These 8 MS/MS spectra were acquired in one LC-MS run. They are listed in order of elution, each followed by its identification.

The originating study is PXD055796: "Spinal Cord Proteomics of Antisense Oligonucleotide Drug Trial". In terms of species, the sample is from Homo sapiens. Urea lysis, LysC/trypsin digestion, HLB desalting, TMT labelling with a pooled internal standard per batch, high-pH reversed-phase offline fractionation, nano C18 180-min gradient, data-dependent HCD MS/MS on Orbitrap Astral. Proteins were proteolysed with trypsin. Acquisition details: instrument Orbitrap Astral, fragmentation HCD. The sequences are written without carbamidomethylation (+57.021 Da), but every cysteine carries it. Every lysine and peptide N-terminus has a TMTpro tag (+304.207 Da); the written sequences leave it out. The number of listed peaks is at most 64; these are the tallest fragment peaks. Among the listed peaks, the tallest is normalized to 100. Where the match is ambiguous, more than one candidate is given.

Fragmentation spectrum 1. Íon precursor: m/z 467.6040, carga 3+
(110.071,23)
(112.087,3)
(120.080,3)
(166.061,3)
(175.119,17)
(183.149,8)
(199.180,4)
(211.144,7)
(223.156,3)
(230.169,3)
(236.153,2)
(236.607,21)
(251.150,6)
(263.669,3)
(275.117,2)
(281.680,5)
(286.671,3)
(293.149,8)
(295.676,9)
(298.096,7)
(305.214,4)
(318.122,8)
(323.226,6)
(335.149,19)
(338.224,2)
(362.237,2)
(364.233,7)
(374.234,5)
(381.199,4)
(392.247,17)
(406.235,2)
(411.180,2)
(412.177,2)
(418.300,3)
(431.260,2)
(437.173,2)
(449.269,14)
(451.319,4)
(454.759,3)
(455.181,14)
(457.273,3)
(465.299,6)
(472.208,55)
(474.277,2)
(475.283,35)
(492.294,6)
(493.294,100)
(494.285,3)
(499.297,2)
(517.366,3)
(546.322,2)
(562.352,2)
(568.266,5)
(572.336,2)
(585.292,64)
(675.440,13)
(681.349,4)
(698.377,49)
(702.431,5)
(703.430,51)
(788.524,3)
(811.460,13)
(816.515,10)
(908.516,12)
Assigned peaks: 175.119 = y1 +R | 335.149 = y2 +C | 472.208 = y3 +H | 236.607 = y3 2+ | 585.292 = y4 +I | 293.149 = y4 2+ | 698.377 = y5 +L | 811.460 = y6 +L | 406.235 = y6 2+ | 908.516 = y7 +P | 454.759 = y7 2+ | 392.247 = b1 +S | 493.294 = b2 +T | 703.430 = b4 +PL | 816.515 = b5 +L | 318.122 = y2-NH3 | 455.181 = y3-NH3 | 568.266 = y4-NH3 | 681.349 = y5-NH3 | 475.283 = b2-H2O | 572.336 = b3-H2O | 465.299 = a2 | 562.352 = a3 | 675.440 = a4 | 788.524 = a5 | 183.149 = internal-PL-CO | 211.144 = internal-PL | 223.156 = internal-IH-CO | 251.150 = internal-IH | 298.096 = internal-HC | 364.233 = internal-LIH | 411.180 = internal-IHC | 110.071 = H immonium | 112.087 = R-NH3 immonium | 305.214 = tag ion
Best match: STPLLIHCR
Match probability: 99%
Calculated monoisotopic mass: 1399.7930 Da; Species: Homo sapiens; Order taken from the database: none

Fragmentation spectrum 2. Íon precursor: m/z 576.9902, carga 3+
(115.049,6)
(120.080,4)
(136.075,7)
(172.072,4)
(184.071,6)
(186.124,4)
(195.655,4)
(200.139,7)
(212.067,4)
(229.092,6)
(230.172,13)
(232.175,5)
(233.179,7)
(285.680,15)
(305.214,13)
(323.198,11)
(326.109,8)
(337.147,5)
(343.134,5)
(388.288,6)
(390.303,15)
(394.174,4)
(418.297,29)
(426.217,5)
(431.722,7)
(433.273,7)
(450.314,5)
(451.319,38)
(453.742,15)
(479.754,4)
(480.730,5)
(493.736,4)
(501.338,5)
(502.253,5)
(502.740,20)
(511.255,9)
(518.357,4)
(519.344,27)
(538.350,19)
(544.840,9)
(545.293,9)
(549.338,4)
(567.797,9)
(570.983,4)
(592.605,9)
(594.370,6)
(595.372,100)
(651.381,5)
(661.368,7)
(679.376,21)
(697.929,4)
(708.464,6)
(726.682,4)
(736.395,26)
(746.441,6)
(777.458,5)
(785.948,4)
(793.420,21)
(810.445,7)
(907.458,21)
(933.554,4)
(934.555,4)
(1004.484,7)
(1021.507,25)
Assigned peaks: 451.319 = y1 +K | 538.350 = y2 +S | 595.372 = y3 +G | 708.464 = y4 +I | 418.297 = b1 +I | 519.344 = b2 +T | 679.376 = b3 +C | 736.395 = b4 +G | 793.420 = b5 +G | 907.458 = b6 +N | 1021.507 = b7 +N | 501.338 = b2-H2O | 661.368 = b3-H2O | 1004.484 = b7-NH3 | 390.303 = a1 | 651.381 = a3 | 570.983 = p-H2O 3+ | 115.049 = internal-GG | 172.072 = internal-GN | 229.092 = internal-NN | 343.134 = internal-GGNN | 305.214 = tag ion
Best match: ITCGGNNIGSK
Match probability: 99%
Calculated monoisotopic mass: 1727.9485 Da; Order taken from the database: none

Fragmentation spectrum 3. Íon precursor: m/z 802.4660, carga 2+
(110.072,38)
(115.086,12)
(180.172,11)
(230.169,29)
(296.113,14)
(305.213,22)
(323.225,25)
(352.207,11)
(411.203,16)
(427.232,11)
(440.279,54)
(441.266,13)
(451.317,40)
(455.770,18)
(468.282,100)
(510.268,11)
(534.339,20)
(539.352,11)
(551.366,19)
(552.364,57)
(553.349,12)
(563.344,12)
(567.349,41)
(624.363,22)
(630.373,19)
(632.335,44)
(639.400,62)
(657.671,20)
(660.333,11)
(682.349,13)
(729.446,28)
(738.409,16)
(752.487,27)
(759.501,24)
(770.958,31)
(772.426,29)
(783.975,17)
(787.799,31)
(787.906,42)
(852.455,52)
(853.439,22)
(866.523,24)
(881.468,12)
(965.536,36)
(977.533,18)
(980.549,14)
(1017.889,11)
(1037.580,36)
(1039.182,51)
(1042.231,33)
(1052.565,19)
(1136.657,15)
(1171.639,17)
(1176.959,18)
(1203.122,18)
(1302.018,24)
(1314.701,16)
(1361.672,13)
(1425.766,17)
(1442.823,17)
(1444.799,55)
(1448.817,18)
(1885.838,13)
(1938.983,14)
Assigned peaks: 451.317 = y1 +K | 552.364 = y2 +T | 639.400 = y3 +S | 752.487 = y4 +I | 866.523 = y5 +N | 1037.580 = y7 +GN | 1136.657 = y8 +V | 468.282 = b1 +Y | 567.349 = b2 +V | 624.363 = b3 +G | 738.409 = b4 +N | 852.455 = b5 +N | 965.536 = b6 +I | 1052.565 = b7 +S | 440.279 = a1 | 539.352 = a2 | 305.213 = tag ion
Best match: YVGNNISTK
Match probability: 99%
Calculated monoisotopic mass: 1602.9227 Da; Species: Homo sapiens; Order taken from the database: none

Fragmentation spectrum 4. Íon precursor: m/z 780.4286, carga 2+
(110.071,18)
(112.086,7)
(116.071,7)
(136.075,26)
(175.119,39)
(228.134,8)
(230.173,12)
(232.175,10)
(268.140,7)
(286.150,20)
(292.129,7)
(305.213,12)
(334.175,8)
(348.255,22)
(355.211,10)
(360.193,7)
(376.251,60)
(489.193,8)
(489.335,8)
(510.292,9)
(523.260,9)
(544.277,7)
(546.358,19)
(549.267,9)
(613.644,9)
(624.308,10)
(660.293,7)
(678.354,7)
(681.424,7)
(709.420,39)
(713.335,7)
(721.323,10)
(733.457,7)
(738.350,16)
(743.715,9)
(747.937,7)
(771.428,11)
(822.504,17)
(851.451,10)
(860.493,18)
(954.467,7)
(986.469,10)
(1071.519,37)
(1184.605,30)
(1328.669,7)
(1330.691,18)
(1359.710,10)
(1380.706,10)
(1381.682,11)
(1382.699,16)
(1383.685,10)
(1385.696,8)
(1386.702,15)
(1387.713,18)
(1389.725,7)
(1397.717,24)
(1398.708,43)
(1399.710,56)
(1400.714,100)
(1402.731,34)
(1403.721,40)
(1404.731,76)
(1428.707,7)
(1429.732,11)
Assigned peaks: 175.119 = y1 +R | 523.260 = y4 +GYQ | 624.308 = y5 +T | 738.350 = y6 +N | 1071.519 = y9 +GYL | 1184.605 = y10 +I | 376.251 = b1 +A | 489.335 = b2 +I | 546.358 = b3 +G | 709.420 = b4 +Y | 822.504 = b5 +L | 286.150 = y2-NH3 | 721.323 = y6-NH3 | 348.255 = a1 | 681.424 = a4 | 771.428 = p-H2O 2+ | 334.175 = internal-IGY | 112.086 = R-NH3 immonium | 136.075 = Y immonium | 305.213 = tag ion
Best match: AIGYLNTGYQR
Match probability: 99%
Calculated monoisotopic mass: 1558.8428 Da; Species: Homo sapiens; Order taken from the database: G8-Q10

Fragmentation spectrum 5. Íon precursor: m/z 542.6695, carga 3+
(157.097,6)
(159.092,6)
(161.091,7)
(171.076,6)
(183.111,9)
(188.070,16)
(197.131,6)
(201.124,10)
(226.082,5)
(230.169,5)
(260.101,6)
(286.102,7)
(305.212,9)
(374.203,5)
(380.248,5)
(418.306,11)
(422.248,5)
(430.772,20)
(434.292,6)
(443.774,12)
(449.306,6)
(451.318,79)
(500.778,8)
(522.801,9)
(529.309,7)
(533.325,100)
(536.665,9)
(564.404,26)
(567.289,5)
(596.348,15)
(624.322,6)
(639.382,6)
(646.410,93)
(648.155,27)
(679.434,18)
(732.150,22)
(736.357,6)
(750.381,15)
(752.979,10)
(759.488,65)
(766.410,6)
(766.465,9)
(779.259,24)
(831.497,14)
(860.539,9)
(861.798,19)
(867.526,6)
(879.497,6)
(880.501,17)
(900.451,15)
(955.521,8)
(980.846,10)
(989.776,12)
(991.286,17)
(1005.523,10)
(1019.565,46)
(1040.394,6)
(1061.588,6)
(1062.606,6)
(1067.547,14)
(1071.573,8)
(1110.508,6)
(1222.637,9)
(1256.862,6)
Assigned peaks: 451.318 = y1 +K | 564.404 = y2 +L | 679.434 = y3 +D | 766.465 = y4 +S | 867.526 = y5 +T | 418.306 = b1 +L | 533.325 = b2 +D | 646.410 = b3 +L | 759.488 = b4 +I | 860.539 = b5 +T | 1062.606 = b7 +SD | 434.292 = y1-NH3 | 596.348 = y8-NH3 2+ | 536.665 = p-H2O 3+ | 305.212 = tag ion
Best match: LDLITSDLK
Match probability: 99%
Calculated monoisotopic mass: 1624.9897 Da; Species: Homo sapiens; Order taken from the database: none

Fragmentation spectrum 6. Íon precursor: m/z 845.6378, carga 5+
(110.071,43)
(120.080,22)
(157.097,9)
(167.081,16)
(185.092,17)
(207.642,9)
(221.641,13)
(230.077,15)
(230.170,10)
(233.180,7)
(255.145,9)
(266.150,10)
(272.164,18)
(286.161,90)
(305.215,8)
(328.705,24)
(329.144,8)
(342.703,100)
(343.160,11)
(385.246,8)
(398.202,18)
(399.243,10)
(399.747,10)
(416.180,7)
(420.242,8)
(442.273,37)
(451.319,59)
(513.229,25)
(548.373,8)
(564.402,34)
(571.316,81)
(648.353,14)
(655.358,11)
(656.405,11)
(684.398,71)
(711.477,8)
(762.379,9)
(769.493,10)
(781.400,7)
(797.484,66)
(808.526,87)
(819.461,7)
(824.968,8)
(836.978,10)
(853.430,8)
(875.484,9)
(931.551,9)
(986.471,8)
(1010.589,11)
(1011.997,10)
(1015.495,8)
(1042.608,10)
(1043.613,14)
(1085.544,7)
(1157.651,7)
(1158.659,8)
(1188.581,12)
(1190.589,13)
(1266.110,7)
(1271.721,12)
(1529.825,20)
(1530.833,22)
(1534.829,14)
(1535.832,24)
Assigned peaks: 451.319 = y1 +K | 564.402 = y2 +L | 711.477 = y3 +F | 808.526 = y4 +P | 1010.589 = y6 +SD | 1157.651 = y7 +F | 1266.110 = y19 2+ | 442.273 = b1 +H | 221.641 = b1 2+ | 571.316 = b2 +E | 286.161 = b2 2+ | 684.398 = b3 +L | 342.703 = b3 2+ | 797.484 = b4 +L | 399.243 = b4 2+ | 655.358 = b9 2+ | 656.405 = a3 | 769.493 = a4 | 157.097 = internal-VG | 167.081 = internal-PS-H2O | 185.092 = internal-PS | 230.077 = internal-ND | 329.144 = internal-VND | 343.160 = internal-NDI | 385.246 = internal-ITAV | 398.202 = internal-PSVN | 416.180 = internal-SVND | 513.229 = internal-PSVND | 110.071 = H immonium | 120.080 = F immonium | 305.215 = tag ion | 399.747 = b4 2+ M+1 | 1158.659 = y7 M+1
Best match: HELLPSVNDITAVGPAHFYATNDHYFSDPFLK
Match probability: 90%
Calculated monoisotopic mass: 4223.1613 Da; Species: Homo sapiens; Order taken from the database: P5-D9, I10-V13, G14-Y25, S27-D28

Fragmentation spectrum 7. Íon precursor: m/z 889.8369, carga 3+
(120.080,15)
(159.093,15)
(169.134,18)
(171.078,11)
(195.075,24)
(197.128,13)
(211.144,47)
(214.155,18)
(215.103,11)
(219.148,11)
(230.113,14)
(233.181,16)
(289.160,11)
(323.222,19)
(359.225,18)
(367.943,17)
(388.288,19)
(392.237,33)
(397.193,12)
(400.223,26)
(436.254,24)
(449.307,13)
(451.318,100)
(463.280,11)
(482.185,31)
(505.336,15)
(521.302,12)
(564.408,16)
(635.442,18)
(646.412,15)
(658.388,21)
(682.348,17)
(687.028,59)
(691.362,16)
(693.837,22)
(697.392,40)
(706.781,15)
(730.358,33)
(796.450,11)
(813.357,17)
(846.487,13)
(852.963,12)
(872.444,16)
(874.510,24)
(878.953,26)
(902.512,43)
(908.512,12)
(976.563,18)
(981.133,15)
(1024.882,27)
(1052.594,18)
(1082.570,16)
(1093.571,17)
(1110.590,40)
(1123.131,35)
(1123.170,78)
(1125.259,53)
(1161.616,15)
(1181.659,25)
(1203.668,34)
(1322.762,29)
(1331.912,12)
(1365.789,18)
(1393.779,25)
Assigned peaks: 451.318 = y1 +K | 564.408 = y2 +I | 635.442 = y3 +A | 1110.590 = b6 | 1322.762 = b8 +VL | 1393.779 = b9 +A | 697.392 = b9 2+ | 902.512 = b13 2+ | 846.487 = y5-H2O | 908.512 = y14-H2O 2+ | 1093.571 = b6-NH3 | 1365.789 = a9 | 120.080 = F immonium
Best match: REMIFEVLAPLAENDAIK
Match probability: 90%
Calculated monoisotopic mass: 2666.4963 Da; Species: Homo sapiens; Order taken from the database: R1-E6, V7-L8, P10-E13, N14-D15

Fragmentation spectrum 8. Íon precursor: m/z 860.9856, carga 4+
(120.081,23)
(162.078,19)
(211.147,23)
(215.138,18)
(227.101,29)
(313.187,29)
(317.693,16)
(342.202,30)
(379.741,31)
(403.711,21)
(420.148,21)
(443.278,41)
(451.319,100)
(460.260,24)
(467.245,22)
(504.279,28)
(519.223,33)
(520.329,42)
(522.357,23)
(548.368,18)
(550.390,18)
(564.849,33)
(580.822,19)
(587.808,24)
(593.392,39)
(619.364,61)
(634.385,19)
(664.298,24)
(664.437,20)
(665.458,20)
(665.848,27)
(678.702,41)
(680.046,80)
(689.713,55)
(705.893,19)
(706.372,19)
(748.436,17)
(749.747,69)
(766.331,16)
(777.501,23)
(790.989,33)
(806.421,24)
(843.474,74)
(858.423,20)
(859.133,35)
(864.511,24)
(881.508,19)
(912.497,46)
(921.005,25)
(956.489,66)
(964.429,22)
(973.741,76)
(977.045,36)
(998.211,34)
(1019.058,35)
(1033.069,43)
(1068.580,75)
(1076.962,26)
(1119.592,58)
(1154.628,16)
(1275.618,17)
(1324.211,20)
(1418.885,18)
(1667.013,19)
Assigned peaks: 451.319 = y1 +K | 522.357 = y2 +A | 593.392 = y3 +A | 664.437 = y4 +A | 777.501 = y5 +L | 806.421 = b5 | 912.497 = b11 2+ | 1033.069 = b13 2+ +QI | 1068.580 = b14 2+ +A | 1324.211 = b19-NH3 2+ | 313.187 = internal-QIA
Best match: SLEGDLEDLKDQIAQLEASLAAAK
Match probability: 90%
Calculated monoisotopic mass: 3439.9232 Da; Species: Homo sapiens; Order taken from the database: S1-D5, L6-D11, Q12-I13, Q15-S19